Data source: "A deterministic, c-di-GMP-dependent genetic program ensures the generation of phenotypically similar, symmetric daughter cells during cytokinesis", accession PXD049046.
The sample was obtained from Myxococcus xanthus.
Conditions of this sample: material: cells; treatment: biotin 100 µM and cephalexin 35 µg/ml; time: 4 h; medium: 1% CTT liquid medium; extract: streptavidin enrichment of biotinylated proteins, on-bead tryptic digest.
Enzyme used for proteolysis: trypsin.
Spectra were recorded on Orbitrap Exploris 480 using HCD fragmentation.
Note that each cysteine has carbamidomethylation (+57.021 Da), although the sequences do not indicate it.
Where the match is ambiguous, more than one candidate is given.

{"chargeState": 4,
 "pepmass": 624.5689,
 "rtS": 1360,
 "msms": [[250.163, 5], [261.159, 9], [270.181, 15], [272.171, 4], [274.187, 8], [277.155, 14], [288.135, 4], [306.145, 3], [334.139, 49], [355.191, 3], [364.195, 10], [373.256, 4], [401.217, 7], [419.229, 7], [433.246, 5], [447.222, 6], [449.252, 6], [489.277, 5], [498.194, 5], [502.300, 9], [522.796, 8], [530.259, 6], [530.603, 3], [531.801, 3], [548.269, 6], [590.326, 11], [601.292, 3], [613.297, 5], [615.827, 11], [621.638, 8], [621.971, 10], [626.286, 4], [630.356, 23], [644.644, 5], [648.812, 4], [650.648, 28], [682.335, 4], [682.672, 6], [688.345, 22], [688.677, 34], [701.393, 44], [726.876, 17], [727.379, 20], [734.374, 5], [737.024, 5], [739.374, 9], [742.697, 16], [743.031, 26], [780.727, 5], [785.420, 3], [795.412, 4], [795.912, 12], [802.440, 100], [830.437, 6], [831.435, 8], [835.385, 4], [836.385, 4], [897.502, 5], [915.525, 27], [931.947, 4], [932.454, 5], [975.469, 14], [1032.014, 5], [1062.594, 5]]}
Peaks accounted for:
- 489.277: y(4)+
- 590.326: y(5)+
- 727.379: y(6)+
- 364.195: y(6)++
- 897.502: y(8)+
- 449.252: y(8)++
- 726.876: y(13)++
- 795.412: y(14)++
- 530.603: y(14)+++
- 931.947: y(17)++
- 621.638: y(17)+++
- 975.469: y(18)++
- 650.648: y(18)+++
- 1032.014: y(19)++
- 688.345: y(19)+++
- 742.697: y(20)+++
- 270.181: b(3)+
- 433.246: b(4)+
- 355.191: y(6)-H2O++
- 621.971: y(17)+++ iso1
- 688.677: y(19)+++ iso1
- 743.031: y(20)+++ iso1
- 932.454: y(17)++ iso1
Shortlist:
1) GVIYLSGSEHPESLEGLHTSVQR (probable, 90%)
Elemental formula: C108H171N31O37 | Monoisotopic mass: 2494.2452 Da | Mass error: +0.5 ppm | Explained intensity: 37% | Bonds covered: 10 of 22 | Protein: Polyketide synthase (BHS09_21215, A0AAE6KTE8) | Location: 905-927 | Measured neutral mass: 2494.246 Da | Stretches of unproven order: G1-I3, G7-E9, P11-E15, G16-L17, S20-R23